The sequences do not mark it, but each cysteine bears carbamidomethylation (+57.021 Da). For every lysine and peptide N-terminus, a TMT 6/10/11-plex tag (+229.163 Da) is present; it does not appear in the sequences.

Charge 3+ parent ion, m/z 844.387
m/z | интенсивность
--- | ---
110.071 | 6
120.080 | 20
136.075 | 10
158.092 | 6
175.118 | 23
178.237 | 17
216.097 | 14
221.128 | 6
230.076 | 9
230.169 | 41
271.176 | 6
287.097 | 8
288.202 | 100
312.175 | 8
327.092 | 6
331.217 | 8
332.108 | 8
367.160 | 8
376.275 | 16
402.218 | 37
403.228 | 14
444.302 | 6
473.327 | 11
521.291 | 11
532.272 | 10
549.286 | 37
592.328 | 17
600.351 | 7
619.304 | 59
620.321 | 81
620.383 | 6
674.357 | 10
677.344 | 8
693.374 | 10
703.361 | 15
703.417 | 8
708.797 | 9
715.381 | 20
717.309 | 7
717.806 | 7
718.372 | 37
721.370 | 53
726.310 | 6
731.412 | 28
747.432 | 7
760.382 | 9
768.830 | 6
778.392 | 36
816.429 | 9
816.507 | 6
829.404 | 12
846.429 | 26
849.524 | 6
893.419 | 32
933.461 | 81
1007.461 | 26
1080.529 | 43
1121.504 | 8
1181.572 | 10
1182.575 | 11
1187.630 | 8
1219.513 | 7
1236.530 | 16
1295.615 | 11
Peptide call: GDFATGN[+0.9840]NNDNTFSQVSEDLR [fairly high, 95%]
Elemental formula: C102[13C]4H160N29[15N]O42
Share of listed intensity explained: 78%
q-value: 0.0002
Source protein: Fibrinogen alpha chain (FGA, A0ABI7Z0H7)
Protein positions: 115-135
Species: Felis catus
Precursor neutral mass: 2530.139 Da
Ions assigned:
y1: 175.118
y2: 288.202
y3: 403.228
y4: 532.272
y5: 619.304
y6: 718.372
y7: 846.429
y8: 933.461
y9: 1080.529
y10: 1181.572
y11: 1295.615
b2: 402.218
b3: 549.286
b4: 620.321
b5: 721.370
b6: 778.392
b7: 893.419
b8: 1007.461
b9: 1121.504
b10: 1236.530
y1-NH3: 158.092
y2-NH3: 271.176
y7-NH3: 829.404
b5-H2O: 703.361
b6-H2O: 760.382
b10-NH3: 1219.513
a3: 521.291
a4: 592.328
a5: 693.374
internal NT: 216.097
internal N[+0.9840]N: 230.076
internal GN[+0.9840]N: 287.097
internal SED: 332.108
imm. F: 120.080
tag ion: 230.169
y10 isotope: 1182.575

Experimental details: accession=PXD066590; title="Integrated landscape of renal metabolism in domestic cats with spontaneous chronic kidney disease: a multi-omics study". Derived from Felis catus. Conditions of this sample: material: kidney cortex. Proteolytic enzyme: trypsin. The instrument used was Orbitrap Fusion Lumos.